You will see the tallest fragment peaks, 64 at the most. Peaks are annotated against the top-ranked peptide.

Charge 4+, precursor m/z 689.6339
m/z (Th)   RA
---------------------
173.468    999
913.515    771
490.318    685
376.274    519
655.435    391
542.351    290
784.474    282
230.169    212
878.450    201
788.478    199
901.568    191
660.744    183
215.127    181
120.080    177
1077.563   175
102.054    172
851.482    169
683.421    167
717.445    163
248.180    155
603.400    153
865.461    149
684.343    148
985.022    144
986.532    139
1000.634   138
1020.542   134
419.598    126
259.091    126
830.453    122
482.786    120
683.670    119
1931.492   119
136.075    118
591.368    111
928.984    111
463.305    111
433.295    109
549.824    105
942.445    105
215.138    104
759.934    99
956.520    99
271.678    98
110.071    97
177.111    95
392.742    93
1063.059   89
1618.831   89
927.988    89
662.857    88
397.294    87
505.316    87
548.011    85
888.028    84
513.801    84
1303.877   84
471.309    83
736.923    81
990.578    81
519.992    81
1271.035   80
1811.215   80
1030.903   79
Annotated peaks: y1 +K(tmt) (376.274), y2 +N (490.318), y3 +I (603.400), y4 +N (717.445), y5 +A (788.478), y6 +L (901.568), y7 +V (1000.634), y13^2+ (865.461), y15^2+ +EI (986.532), b3 +(tmt)-QAL (542.351), b4 +I (655.435), b5 +E (784.474), b6 +E (913.515), b12 (1618.831), b13^2+ +H (878.450), b14^2+ +V (927.988), internal EE (259.091), imm E (102.054), imm H (110.071), imm F (120.080), cleaved tag (230.169)
Candidates, best first:
#1 (tmt)-QALIEEIAMNFEHVLANINK(tmt) (firm)
Molecular formula: C118[13C]8H205N29[15N]2O35S | Monoisotopic mass: 2754.5144 Da | Share of listed intensity explained: 48% | Cleavages seen: 13 of 19 | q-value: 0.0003 | Protein: DASH complex subunit DAD1 (DAD1, G0RYE9) | Protein's organism: Chaetomium thermophilum | Order not fixed by the main ion series: Q1-L3, A8-E12

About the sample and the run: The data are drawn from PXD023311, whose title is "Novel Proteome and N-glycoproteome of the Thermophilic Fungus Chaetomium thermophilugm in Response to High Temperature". organism=Thermochaetoides thermophila. Sample conditions: strain: CGMCC 3.17990; material: mycelium; medium: CCM medium; time: 3 days growth; temperature: 30, 50 and 55 °C mixed in one TMT set; fraction: 4. Digestion enzyme: trypsin. Recorded with HCD fragmentation (instrument: Q Exactive Plus).